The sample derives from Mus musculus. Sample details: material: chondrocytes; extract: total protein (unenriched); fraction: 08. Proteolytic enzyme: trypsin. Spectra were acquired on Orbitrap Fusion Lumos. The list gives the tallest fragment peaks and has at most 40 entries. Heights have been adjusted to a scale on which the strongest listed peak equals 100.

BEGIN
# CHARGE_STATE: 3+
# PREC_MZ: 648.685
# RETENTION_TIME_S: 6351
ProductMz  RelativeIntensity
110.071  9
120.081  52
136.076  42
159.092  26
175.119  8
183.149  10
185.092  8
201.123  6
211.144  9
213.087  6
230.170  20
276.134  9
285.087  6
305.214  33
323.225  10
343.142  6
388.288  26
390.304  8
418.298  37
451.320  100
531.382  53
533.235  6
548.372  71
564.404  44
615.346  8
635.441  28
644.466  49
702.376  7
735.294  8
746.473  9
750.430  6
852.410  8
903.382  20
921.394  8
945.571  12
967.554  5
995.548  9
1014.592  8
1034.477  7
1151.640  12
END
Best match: DPYSGQSVSLFQALK(+304.21)
Probability correct: 99%
Next best: none
Modified residues: a TMTpro tag on K15; Monoisotopic mass: 1943.0325 Da; Intensity explained: 48%; Taxon: Mus musculus; Precursor neutral mass: 1943.033 Da; Order not fixed by the main ion series: D1-P2, Y3-S7, V8-S9, F11-Q12
Assigned peaks: 120.081: immonium F | 136.076: immonium Y | 185.092: a2 | 201.123: internal SL | 213.087: b2 | 276.134: internal FQ | 305.214: tag ion | 451.320: y1 | 533.235: internal PYSGQ | 564.404: y2 | 635.441: y3 | 735.294: b7 | 746.473: y4-NH3 | 903.382: b9-H2O | 921.394: b9 | 1034.477: b10